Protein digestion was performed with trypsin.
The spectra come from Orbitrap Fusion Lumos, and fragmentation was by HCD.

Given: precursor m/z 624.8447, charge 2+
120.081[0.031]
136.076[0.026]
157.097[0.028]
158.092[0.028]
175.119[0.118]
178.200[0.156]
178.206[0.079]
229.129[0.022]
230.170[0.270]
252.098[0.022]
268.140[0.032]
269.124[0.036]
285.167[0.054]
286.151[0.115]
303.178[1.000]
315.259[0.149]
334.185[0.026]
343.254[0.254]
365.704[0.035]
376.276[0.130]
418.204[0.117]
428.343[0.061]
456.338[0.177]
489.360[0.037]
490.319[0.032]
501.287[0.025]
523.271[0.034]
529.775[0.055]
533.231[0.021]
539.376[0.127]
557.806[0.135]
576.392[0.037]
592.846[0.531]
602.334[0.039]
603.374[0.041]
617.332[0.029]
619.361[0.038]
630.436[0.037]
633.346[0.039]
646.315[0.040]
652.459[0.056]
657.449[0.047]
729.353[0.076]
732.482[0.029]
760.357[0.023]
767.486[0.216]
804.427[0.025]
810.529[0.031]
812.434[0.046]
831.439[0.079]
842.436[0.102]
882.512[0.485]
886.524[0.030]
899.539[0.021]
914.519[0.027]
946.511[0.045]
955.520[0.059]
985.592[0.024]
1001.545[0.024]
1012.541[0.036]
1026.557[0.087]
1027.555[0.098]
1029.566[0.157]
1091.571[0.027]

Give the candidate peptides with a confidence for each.
(+229.16)-LLM(+15.99)LDDQR (0.99)

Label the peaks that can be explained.
158.092	y1-NH3
175.119	y1
230.170	intact tag
285.167	y2-H2O
286.151	y2-NH3
303.178	y2
315.259	a1
343.254	b1
418.204	y3
428.343	a2
456.338	b2
533.231	y4
539.376	b3-CH4SO
592.846	prec-CH4SO++
603.374	b3
646.315	y5
652.459	b4-CH4SO
729.353	y6-CH4SO
767.486	b5-CH4SO
842.436	y7-CH4SO
882.512	b6-CH4SO
946.511	b6

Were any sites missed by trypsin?
None were missed.

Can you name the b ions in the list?
b1, b2, b3 and b6.

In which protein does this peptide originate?
Lysosomal acid glucosylceramidase (Gba1, P17439), residues 296 to 303.